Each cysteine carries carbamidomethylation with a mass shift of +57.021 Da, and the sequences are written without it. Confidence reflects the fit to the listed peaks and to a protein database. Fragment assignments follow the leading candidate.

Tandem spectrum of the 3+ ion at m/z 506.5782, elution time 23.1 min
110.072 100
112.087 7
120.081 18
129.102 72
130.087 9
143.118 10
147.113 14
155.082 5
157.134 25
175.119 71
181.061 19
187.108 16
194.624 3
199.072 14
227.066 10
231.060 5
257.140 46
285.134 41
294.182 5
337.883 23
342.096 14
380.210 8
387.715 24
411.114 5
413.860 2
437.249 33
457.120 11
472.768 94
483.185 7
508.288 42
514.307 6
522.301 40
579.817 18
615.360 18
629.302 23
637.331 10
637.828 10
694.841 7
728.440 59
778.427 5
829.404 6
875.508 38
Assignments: [(175.12, "y1 +R"), (194.62, "y3++ +GR"), (387.72, "y6++ +KEE"), (437.25, "y7++ +V"), (472.77, "y8++ +A"), (522.30, "y9++ +V"), (579.82, "y10++ +D"), (637.33, "y11++ +D"), (694.84, "y12++ +D"), (629.30, "y5-NH3"), (227.07, "b2-H2O"), (342.10, "b3-H2O"), (457.12, "b4-H2O"), (112.09, "immonium R-NH3"), (637.83, "y11++ isotope")]
Candidates:
* EDDDVAVKEEGRR: confident, 99%
PTMs: none | Molecular formula: C60H100N20O26 | Theoretical neutral mass: 1516.7118 Da | Precursor error: +0.7 ppm | Explained intensity: 38% | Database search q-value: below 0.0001 | Residues whose order the peaks leave open: K8-E10, G11-R12

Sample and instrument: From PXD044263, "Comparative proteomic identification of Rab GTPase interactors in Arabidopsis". The sample was prepared from Arabidopsis thaliana. Protease: trypsin. What were the spectra measured on? Q Exactive.